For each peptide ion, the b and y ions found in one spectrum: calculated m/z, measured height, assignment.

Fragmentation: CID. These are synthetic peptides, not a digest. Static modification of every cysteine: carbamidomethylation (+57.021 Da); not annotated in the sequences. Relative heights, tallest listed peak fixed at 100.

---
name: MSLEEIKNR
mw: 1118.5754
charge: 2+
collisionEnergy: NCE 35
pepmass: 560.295
productMz: [175.119, 219.080, 265.674, 289.162, 330.195, 332.164, 394.717, 416.218, 417.257, 451.259, 461.206, 473.239, 494.775, 530.341, 590.249, 659.383, 703.333, 788.426, 831.428, 901.510, 945.471, 988.542]
i: [9.72, 8.76, 2.08, 29.74, 9.95, 8.02, 15.53, 1.50, 56.35, 100.00, 10.79, 0.55, 94.63, 67.87, 11.35, 93.21, 10.63, 81.84, 2.74, 31.15, 7.45, 24.35]
annotation: ["y1", "b2", "y4++", "y2", "y5++", "b3", "y6++", "b7++", "y3", "y7++", "b4", "b8++", "y8++", "y4", "b5", "y5", "b6", "y6", "b7", "y7", "b8", "y8"]

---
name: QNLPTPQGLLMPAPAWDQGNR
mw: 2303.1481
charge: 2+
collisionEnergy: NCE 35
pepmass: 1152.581
productMz: [346.183, 356.193, 453.246, 474.242, 554.293, 556.268, 589.269, 621.788, 651.346, 678.330, 763.383, 775.348, 779.405, 827.412, 836.426, 846.385, 875.938, 926.462, 943.438, 949.510, 974.989, 1014.475, 1031.531, 1062.594, 1088.552, 1111.528, 1193.635, 1242.568, 1290.688, 1355.652, 1361.725, 1458.777, 1468.737, 1525.758, 1529.814, 1653.817, 1715.894, 1750.869, 1830.921, 1851.917, 1948.970, 1958.979]
i: [0.45, 0.72, 0.08, 7.14, 1.70, 0.19, 3.74, 0.32, 0.41, 0.27, 1.00, 6.06, 1.18, 0.38, 1.54, 0.71, 18.31, 1.64, 34.01, 3.56, 17.94, 4.64, 19.32, 9.42, 3.94, 100.00, 14.94, 39.79, 0.88, 14.31, 7.08, 0.43, 3.38, 7.15, 2.15, 0.48, 1.72, 11.07, 2.27, 0.80, 4.09, 0.49]
annotation: ["y3", "b3", "b4", "y4", "b5", "y10++", "y5", "y11++", "b6", "y12++", "y14++", "y6", "b7", "y15++", "b8", "y7", "y16++", "y17++", "y8", "b9", "y18++", "y9", "y19++", "b10", "y20++", "y10", "b11", "y11", "b12", "y12", "b13", "b14", "y13", "y14", "b15", "y15", "b16", "y16", "b17", "y17", "y18", "b18"]

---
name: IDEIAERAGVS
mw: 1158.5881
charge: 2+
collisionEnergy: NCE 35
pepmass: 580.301
productMz: [205.118, 229.118, 245.143, 262.140, 333.177, 345.182, 358.161, 401.725, 414.217, 449.735, 466.246, 471.245, 478.246, 489.278, 523.759, 527.780, 542.282, 618.321, 671.325, 689.358, 802.442, 827.426, 898.463, 931.484, 955.484, 1046.511, 1054.553]
i: [3.84, 11.85, 2.70, 2.24, 5.16, 0.77, 24.19, 0.40, 1.40, 1.04, 4.39, 31.57, 10.31, 19.89, 0.89, 100.00, 9.43, 28.81, 8.67, 68.26, 16.59, 17.22, 17.79, 12.25, 26.49, 3.20, 4.08]
annotation: ["y2", "b2", "y5++", "y3", "y4", "y7++", "b3", "y8++", "b7++", "b8++", "y9++", "b4", "b9++", "y5", "y10++", "b10++", "b5", "y6", "b6", "y7", "y8", "b7", "b8", "y9", "b9", "y10", "b10"]

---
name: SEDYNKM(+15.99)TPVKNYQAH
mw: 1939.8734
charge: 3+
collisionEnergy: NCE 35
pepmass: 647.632
productMz: [217.082, 227.114, 259.622, 316.643, 332.109, 355.172, 380.690, 430.225, 478.751, 493.200, 495.172, 518.236, 529.275, 541.727, 591.261, 602.793, 609.215, 632.279, 655.308, 666.840, 712.330, 723.862, 737.310, 760.374, 793.861, 805.393, 857.891, 859.442, 862.907, 884.345, 893.409, 927.428, 956.495, 985.393, 1057.542, 1082.446, 1181.514, 1204.578, 1309.609, 1332.673, 1446.716]
i: [9.01, 7.65, 0.19, 0.47, 16.73, 1.13, 5.87, 0.42, 19.11, 2.65, 2.70, 8.46, 7.10, 0.62, 2.99, 18.80, 7.61, 61.88, 3.52, 15.73, 5.57, 16.32, 3.64, 13.70, 2.34, 32.43, 20.15, 12.53, 76.90, 36.35, 100.00, 1.69, 10.18, 17.15, 2.39, 0.87, 9.61, 1.18, 0.93, 0.28, 0.18]
annotation: ["b2", "y2", "y4++", "y5++", "b3", "y3", "y6++", "y7++", "y8++", "b8++", "b4", "y4", "y9++", "b9++", "b10++", "y10++", "b5", "y5", "b11++", "y11++", "b12++", "y12++", "b6", "y6", "b13++", "y13++", "b14++", "y7", "y14++", "b7", "b15++", "y15++", "y8", "b8", "y9", "b9", "b10", "y10", "b11", "y11", "y12"]

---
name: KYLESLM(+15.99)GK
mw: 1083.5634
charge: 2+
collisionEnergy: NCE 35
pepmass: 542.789
productMz: [204.134, 276.147, 292.166, 351.170, 367.708, 397.210, 405.250, 441.225, 464.254, 469.736, 478.742, 534.292, 551.286, 621.324, 680.328, 734.408, 793.412, 881.444, 938.465, 956.476]
i: [3.99, 0.85, 8.94, 5.27, 0.16, 0.26, 6.32, 0.51, 3.82, 2.68, 1.49, 68.02, 16.86, 1.37, 29.08, 4.46, 71.92, 6.93, 5.31, 100.00]
annotation: ["y2", "y5++", "b2", "y3", "b6++", "y7++", "b3", "b7++", "y4", "b8++", "y8++", "b4", "y5", "b5", "y6", "b6", "y7", "b7", "b8", "y8"]

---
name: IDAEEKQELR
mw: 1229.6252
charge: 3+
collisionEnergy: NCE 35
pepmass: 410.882
productMz: [144.605, 175.119, 209.126, 229.118, 273.156, 288.203, 300.155, 417.246, 429.198, 472.222, 528.764, 545.304, 673.399, 686.336, 802.442, 814.394, 931.484, 943.437]
i: [0.08, 5.11, 0.19, 100.00, 5.01, 40.45, 10.83, 12.16, 9.65, 7.99, 1.91, 16.41, 3.00, 4.17, 2.87, 0.67, 0.13, 0.84]
annotation: ["y2++", "y1", "y3++", "b2", "y4++", "y2", "b3", "y3", "b4", "b8++", "b9++", "y4", "y5", "b6", "y6", "b7", "y7", "b8"]

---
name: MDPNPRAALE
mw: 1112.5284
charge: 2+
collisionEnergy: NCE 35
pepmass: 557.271
productMz: [247.075, 261.145, 280.164, 328.690, 332.182, 344.127, 356.166, 385.711, 391.684, 403.219, 427.203, 434.238, 458.170, 483.745, 491.751, 656.373, 711.324, 770.416, 782.361, 853.398, 867.468, 966.483, 982.495]
i: [3.14, 1.48, 0.01, 0.05, 0.09, 0.24, 0.03, 0.09, 0.02, 0.30, 0.23, 100.00, 1.84, 7.12, 2.68, 11.15, 0.43, 1.42, 0.49, 2.14, 11.91, 2.64, 1.33]
annotation: ["b2", "y2", "y5++", "y6++", "y3", "b3", "b6++", "y7++", "b7++", "y4", "b8++", "y8++", "b4", "b9++", "y9++", "y6", "b6", "y7", "b7", "b8", "y8", "b9", "y9"]

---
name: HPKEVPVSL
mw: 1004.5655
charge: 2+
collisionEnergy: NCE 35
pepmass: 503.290
productMz: [219.134, 235.119, 296.166, 318.202, 344.692, 363.214, 394.227, 415.255, 434.761, 437.743, 492.257, 514.324, 591.325, 643.366, 688.378, 771.461, 787.446, 868.514, 874.478]
i: [62.55, 20.03, 1.69, 1.44, 15.26, 2.02, 94.82, 58.11, 18.09, 100.00, 2.19, 2.92, 43.60, 4.98, 3.89, 12.94, 83.45, 52.83, 6.49]
annotation: ["y2", "b2", "b5++", "y3", "b6++", "b3", "b7++", "y4", "y8++", "b8++", "b4", "y5", "b5", "y6", "b6", "y7", "b7", "y8", "b8"]

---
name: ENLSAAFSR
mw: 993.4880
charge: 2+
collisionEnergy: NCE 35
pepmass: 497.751
productMz: [175.119, 240.632, 244.093, 262.151, 276.150, 319.666, 357.177, 376.208, 409.219, 433.230, 444.209, 480.257, 515.246, 551.294, 586.283, 638.326, 733.352, 751.410, 820.384, 865.453]
i: [2.42, 0.06, 7.08, 41.33, 0.17, 0.32, 8.00, 6.70, 68.36, 1.19, 3.59, 100.00, 2.62, 39.79, 2.92, 52.73, 2.36, 13.92, 0.80, 0.50]
annotation: ["y1", "y4++", "b2", "y2", "y5++", "y6++", "b3", "y7++", "y3", "y8++", "b4", "y4", "b5", "y5", "b6", "y6", "b7", "y7", "b8", "y8"]

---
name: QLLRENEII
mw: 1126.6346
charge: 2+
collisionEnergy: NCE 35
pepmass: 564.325
productMz: [242.150, 245.186, 256.171, 355.234, 374.229, 377.714, 387.211, 442.235, 488.271, 498.777, 500.295, 511.335, 617.314, 640.378, 754.421, 773.415, 883.463, 886.499, 996.547, 999.583]
i: [0.97, 7.65, 0.53, 1.00, 0.69, 1.56, 0.65, 19.13, 1.84, 100.00, 1.30, 3.24, 0.80, 0.97, 1.17, 2.92, 16.60, 2.79, 4.94, 0.40]
annotation: ["b2", "y2", "b4++", "b3", "y3", "b6++", "y6++", "b7++", "y4", "b8++", "y8++", "b4", "y5", "b5", "b6", "y6", "b7", "y7", "b8", "y8"]

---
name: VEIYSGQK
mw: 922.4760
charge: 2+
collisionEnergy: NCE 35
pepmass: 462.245
productMz: [147.113, 210.116, 229.118, 275.171, 332.193, 342.202, 348.190, 412.711, 419.225, 505.266, 582.288, 592.298, 649.319, 695.372, 777.378, 824.415]
i: [0.51, 0.04, 47.85, 0.10, 1.99, 9.02, 2.42, 0.59, 6.91, 2.08, 29.91, 0.76, 0.32, 100.00, 1.45, 6.05]
annotation: ["y1", "y4++", "b2", "y2", "y3", "b3", "y6++", "y7++", "y4", "b4", "y5", "b5", "b6", "y6", "b7", "y7"]

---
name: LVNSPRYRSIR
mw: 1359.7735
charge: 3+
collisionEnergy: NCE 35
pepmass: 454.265
productMz: [175.119, 188.121, 213.160, 266.172, 288.203, 327.203, 334.198, 347.703, 375.235, 415.730, 474.280, 493.780, 511.287, 517.796, 531.336, 537.296, 574.818, 593.838, 624.352, 667.389, 694.399, 830.452, 947.553, 986.553, 1073.585]
i: [7.90, 0.18, 11.98, 1.07, 2.10, 1.82, 1.30, 4.32, 7.37, 0.96, 6.88, 9.90, 0.03, 16.71, 0.91, 7.59, 100.00, 18.18, 33.13, 1.37, 0.83, 0.23, 0.20, 0.02, 0.26]
annotation: ["y1", "y3++", "b2", "y4++", "y2", "b3", "b6++", "y5++", "y3", "b7++", "y7++", "b8++", "b5", "y8++", "y4", "b9++", "y9++", "b10++", "y10++", "b6", "y5", "b7", "y7", "b8", "b9"]